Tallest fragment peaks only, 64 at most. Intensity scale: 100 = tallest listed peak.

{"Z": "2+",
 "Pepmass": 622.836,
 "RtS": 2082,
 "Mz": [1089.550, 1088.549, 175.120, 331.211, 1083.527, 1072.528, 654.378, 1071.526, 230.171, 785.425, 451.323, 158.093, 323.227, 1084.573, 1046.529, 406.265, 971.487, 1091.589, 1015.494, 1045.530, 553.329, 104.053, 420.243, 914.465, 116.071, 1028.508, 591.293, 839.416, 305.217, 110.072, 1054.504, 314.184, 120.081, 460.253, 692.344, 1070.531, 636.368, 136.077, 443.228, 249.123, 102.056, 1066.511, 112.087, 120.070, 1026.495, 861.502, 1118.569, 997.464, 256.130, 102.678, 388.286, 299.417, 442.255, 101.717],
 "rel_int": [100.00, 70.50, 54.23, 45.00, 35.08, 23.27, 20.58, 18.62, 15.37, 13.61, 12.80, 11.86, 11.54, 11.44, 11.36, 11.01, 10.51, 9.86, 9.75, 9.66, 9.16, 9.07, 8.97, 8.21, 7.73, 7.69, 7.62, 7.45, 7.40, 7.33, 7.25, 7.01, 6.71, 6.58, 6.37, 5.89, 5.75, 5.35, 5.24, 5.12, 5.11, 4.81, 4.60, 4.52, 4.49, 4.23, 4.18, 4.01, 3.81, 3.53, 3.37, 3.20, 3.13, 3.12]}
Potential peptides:
#1 (tmtpro)-TFTMEGVR | very strong
Mods: a TMTpro tag on the N-terminus
Matched intensity: 37%
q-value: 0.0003
Neutral mass: 1243.657 Da
Order not fixed by the main ion series: none
Annotated peaks:
imm. E	102.056
imm. M	104.053
imm. R-NH3	112.087
imm. F	120.081
y1-NH3	158.093
y1	175.120
cleaved tag	305.217
y3-NH3	314.184
y3	331.211
b1	406.265
y4-NH3	443.228
y4	460.253
b2	553.329
y5	591.293
b3-H2O	636.368
b3	654.378
y6	692.344
b4	785.425
y7	839.416
b5	914.465
b6	971.487

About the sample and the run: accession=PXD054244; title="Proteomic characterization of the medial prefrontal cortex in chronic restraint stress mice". Source species: Mus musculus. Experimental condition: material: medial prefrontal cortex. The digesting enzyme was trypsin. The peptides were measured on Orbitrap Fusion Lumos.